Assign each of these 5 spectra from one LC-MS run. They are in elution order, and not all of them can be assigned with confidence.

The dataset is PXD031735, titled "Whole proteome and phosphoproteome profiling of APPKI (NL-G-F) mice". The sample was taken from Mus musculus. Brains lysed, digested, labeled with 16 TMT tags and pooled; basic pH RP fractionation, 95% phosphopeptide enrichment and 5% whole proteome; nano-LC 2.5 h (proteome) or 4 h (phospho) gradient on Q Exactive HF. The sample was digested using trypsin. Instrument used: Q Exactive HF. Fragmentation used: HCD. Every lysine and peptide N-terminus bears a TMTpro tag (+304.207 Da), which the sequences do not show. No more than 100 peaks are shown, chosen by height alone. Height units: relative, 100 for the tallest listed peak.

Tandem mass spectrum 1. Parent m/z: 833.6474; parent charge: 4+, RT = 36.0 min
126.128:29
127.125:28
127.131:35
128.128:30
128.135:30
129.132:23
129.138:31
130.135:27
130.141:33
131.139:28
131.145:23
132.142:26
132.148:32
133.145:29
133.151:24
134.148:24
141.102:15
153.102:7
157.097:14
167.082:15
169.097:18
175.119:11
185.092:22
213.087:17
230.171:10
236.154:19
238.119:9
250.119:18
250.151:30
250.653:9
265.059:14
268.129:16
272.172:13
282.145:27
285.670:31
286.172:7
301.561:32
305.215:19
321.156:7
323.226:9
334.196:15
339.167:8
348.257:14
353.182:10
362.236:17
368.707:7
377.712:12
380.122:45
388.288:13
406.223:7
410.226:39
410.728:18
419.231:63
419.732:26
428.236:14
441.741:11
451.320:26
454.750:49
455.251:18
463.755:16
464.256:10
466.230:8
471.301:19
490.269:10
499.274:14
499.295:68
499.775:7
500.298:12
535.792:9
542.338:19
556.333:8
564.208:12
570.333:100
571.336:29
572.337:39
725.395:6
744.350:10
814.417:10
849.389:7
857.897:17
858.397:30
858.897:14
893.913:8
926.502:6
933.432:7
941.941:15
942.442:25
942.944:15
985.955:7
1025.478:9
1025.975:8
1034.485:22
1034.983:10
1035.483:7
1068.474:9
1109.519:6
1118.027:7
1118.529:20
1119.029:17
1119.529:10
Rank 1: GHAPSTAAPAPSPAPMSSSVQS[+79.9663]DEERQPR at M+2 - less likely, 35%; GHAPSTAAPAPSPAPMSS[+79.9663]SVQSDEERQPR at M+2 - less likely, 25%; GHAPSTAAPAPSPAPMS[+79.9663]SSVQSDEERQPR at M+2 - less likely, 20%; GHAPSTAAPAPSPAPMSSS[+79.9663]VQSDEERQPR at M+2 - less likely, 15%
These differ only in where the modification sits.
Protein's organism: Mus musculus
Fragment assignments under the best match: 126.128 = tag reporter; 127.125 = tag reporter; 127.131 = tag reporter; 128.128 = tag reporter; 128.135 = tag reporter; 129.132 = tag reporter; 129.138 = tag reporter; 130.135 = tag reporter; 130.141 = tag reporter; 131.139 = tag reporter; 131.145 = tag reporter; 132.142 = tag reporter; 132.148 = tag reporter; 133.145 = tag reporter; 133.151 = tag reporter; 134.148 = tag reporter; 141.102 = internal AP-28; 157.097 = internal PS-28; 167.082 = internal PS-18; 169.097 = internal AP; 175.119 = y1; 185.092 = internal PS; 250.151 = b2(2+); 250.653 = b2(2+) isotope; 272.172 = y2; 282.145 = internal PSP; 285.670 = b3(2+); 286.172 = b3(2+) isotope; 305.215 = cleaved tag; 334.196 = b4(2+); 353.182 = internal PAPS; 362.236 = b1; 368.707 = b5-18(2+); 377.712 = b5(2+); 419.231 = b6-18(2+); 419.732 = b6-18(2+) isotope; 428.236 = b6(2+); 454.750 = b7-18(2+); 455.251 = b7-18(2+) isotope; 463.755 = b7(2+); 464.256 = b7(2+) isotope; 471.301 = a2; 490.269 = b8-18(2+); 499.274 = b8(2+); 499.295 = b2; 499.775 = b8(2+) isotope; 500.298 = b2 isotope; 542.338 = a3; 556.333 = y4; 570.333 = b3; 571.336 = b3 isotope; 572.337 = b3 2nd isotope; 814.417 = y6; 857.897 = y15-98(2+); 858.397 = y15-98(2+) isotope; 858.897 = y15-98(2+) 2nd isotope; 926.502 = b7; 941.941 = y17-98(2+); 942.442 = y17-98(2+) isotope; 942.944 = y17-98(2+) 2nd isotope; 1118.027 = y21-98(2+); 1118.529 = y21-98(2+) isotope; 1119.029 = y21-98(2+) 2nd isotope; 1119.529 = y21-98(2+) 3rd isotope

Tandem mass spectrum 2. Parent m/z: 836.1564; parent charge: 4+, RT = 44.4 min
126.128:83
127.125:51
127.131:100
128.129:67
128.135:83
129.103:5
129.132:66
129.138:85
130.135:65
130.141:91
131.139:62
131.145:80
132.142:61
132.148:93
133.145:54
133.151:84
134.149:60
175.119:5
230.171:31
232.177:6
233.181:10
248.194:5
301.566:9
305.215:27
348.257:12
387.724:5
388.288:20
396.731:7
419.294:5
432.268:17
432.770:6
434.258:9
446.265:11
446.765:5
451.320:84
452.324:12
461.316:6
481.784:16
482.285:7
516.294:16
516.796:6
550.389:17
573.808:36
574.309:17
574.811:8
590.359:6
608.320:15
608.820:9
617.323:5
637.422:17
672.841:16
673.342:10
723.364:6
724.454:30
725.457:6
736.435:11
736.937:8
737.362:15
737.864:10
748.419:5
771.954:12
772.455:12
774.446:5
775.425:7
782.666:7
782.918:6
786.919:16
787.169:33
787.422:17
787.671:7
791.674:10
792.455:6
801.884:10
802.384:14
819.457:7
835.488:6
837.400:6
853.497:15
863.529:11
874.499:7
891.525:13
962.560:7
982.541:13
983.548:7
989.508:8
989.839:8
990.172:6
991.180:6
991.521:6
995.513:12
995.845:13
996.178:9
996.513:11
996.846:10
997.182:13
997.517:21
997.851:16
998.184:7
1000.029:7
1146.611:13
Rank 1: RETTVAS[+79.9663]DS[+79.9663]EEEAGKEESSVK at M+1 - almost certain, 99%
Bond coverage: 13 of 20
Protein's organism: Mus musculus
Fragment assignments: 126.128 = tag reporter; 127.125 = tag reporter; 127.131 = tag reporter; 128.129 = tag reporter; 128.135 = tag reporter; 129.132 = tag reporter; 129.138 = tag reporter; 130.135 = tag reporter; 130.141 = tag reporter; 131.139 = tag reporter; 131.145 = tag reporter; 132.142 = tag reporter; 132.148 = tag reporter; 133.145 = tag reporter; 133.151 = tag reporter; 134.149 = tag reporter; 305.215 = cleaved tag; 387.724 = b4-18(2+); 396.731 = b4(2+); 446.265 = b5(2+); 446.765 = b5(2+) isotope; 451.320 = y1; 452.324 = y1 isotope; 461.316 = b1; 481.784 = b6(2+); 482.285 = b6(2+) isotope; 516.294 = b7-98(2+); 516.796 = b7-98(2+) isotope; 550.389 = y2; 573.808 = b8-98(2+); 574.309 = b8-98(2+) isotope; 574.811 = b8-98(2+) 2nd isotope; 590.359 = b2; 637.422 = y3; 724.454 = y4; 725.457 = y4 isotope; 736.435 = y8(2+); 736.937 = y8(2+) isotope; 748.419 = internal GKEE; 771.954 = y9(2+); 772.455 = y9(2+) isotope; 774.446 = b4-18; 775.425 = b4-17; 792.455 = b4; 853.497 = y5; 863.529 = a5; 874.499 = b5-17; 891.525 = b5; 962.560 = b6; 982.541 = y6; 983.548 = y6 isotope; 1000.029 = y13-98(2+); 1146.611 = b8-98

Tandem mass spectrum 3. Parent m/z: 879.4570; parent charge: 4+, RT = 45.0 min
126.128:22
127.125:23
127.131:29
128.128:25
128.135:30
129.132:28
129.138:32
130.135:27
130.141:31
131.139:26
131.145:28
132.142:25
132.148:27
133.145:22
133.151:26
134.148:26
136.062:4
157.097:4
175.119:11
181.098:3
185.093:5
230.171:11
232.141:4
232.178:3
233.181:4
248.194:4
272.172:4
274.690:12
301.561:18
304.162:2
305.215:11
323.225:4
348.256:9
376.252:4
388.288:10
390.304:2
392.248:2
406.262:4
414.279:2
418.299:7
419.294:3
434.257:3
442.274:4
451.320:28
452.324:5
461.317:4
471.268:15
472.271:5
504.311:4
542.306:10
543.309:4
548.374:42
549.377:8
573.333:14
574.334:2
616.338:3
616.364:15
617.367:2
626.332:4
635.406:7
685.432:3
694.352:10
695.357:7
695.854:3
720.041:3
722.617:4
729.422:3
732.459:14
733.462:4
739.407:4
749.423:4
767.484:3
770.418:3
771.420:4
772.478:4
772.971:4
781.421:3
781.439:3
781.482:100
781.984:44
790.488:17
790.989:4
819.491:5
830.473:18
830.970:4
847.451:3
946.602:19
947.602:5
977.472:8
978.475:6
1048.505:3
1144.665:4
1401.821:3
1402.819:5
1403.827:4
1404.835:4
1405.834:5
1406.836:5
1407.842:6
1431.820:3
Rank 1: AQS[+79.9663]PS[+79.9663]PKRETVVESQSSQSPSPK at M+1 - about even, 40%; AQS[+79.9663]PSPKRETVVESQS[+79.9663]SQSPSPK at M+1 - less likely, 15%; AQS[+79.9663]PSPKRET[+79.9663]VVESQSSQSPSPK at M+1 - less likely, 10%; AQS[+79.9663]PSPKRETVVESQSS[+79.9663]QSPSPK at M+1 - less likely, 10%
These differ only in where the modification sits.
Fragment assignments under the best match: 126.128 = tag reporter; 127.125 = tag reporter; 127.131 = tag reporter; 128.128 = tag reporter; 128.135 = tag reporter; 129.132 = tag reporter; 129.138 = tag reporter; 130.135 = tag reporter; 130.141 = tag reporter; 131.139 = tag reporter; 131.145 = tag reporter; 132.142 = tag reporter; 132.148 = tag reporter; 133.145 = tag reporter; 133.151 = tag reporter; 134.148 = tag reporter; 274.690 = y2(2+); 305.215 = cleaved tag; 348.256 = a1; 376.252 = b1; 451.320 = y1; 452.324 = y1 isotope; 504.311 = b2; 548.374 = y2; 549.377 = y2 isotope; 573.333 = b3-98; 574.334 = b3-98 isotope; 616.338 = y9-18(2+); 635.406 = y3; 732.459 = y4; 733.462 = y4 isotope; 819.491 = y5

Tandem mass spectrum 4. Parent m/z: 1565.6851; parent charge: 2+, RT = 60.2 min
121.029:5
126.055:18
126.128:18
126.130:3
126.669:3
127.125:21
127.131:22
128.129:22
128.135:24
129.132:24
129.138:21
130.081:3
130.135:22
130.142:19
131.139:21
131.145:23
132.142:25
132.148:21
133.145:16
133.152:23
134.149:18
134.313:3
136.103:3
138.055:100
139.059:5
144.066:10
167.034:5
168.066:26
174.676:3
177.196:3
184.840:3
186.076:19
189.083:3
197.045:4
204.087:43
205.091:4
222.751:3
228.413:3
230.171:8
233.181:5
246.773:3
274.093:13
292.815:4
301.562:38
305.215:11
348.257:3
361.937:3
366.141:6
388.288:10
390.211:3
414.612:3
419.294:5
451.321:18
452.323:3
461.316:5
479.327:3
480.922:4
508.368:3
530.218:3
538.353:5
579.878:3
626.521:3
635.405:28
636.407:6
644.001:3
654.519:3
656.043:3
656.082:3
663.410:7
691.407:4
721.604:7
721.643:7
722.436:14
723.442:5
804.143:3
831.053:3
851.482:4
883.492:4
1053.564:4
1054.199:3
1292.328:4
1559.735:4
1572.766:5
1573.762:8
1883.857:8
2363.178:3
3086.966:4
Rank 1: RTEGYAAFQEDS[+79.9663]S[+79.9663]GDEAESPSK at M+1 - highly likely, 90%
Bond coverage: 9 of 21
Protein's organism: Mus musculus
Fragment assignments: 126.128 = tag reporter; 126.130 = tag reporter; 127.125 = tag reporter; 127.131 = tag reporter; 128.129 = tag reporter; 128.135 = tag reporter; 129.132 = tag reporter; 129.138 = tag reporter; 130.135 = tag reporter; 130.142 = tag reporter; 131.139 = tag reporter; 131.145 = tag reporter; 132.142 = tag reporter; 132.148 = tag reporter; 133.145 = tag reporter; 133.152 = tag reporter; 134.149 = tag reporter; 305.215 = cleaved tag; 451.321 = y1; 452.323 = y1 isotope; 461.316 = b1; 538.353 = y2; 635.405 = y3; 636.407 = y3 isotope; 663.410 = a3; 691.407 = b3; 722.436 = y4; 723.442 = y4 isotope; 851.482 = y5; 1053.564 = b7; 1572.766 = b11; 1573.762 = b11 isotope

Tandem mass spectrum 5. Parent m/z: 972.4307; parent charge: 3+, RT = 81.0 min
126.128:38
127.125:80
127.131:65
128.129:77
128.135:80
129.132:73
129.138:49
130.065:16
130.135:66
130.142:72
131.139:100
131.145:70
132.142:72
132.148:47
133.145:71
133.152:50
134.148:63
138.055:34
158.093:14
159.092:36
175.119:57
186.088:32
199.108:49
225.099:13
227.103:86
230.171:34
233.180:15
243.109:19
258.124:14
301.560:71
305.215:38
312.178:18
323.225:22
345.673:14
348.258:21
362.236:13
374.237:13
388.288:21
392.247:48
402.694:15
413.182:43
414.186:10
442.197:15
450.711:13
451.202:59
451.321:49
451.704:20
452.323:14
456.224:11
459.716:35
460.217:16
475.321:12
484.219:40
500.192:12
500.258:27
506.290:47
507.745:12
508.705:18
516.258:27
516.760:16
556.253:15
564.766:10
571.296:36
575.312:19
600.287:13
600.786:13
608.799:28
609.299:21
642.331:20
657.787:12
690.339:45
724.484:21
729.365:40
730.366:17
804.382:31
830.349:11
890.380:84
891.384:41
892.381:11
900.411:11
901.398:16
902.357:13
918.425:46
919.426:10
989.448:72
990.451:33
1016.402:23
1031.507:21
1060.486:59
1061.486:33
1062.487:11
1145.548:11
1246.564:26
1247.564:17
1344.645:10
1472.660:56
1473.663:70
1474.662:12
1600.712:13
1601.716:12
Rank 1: unassigned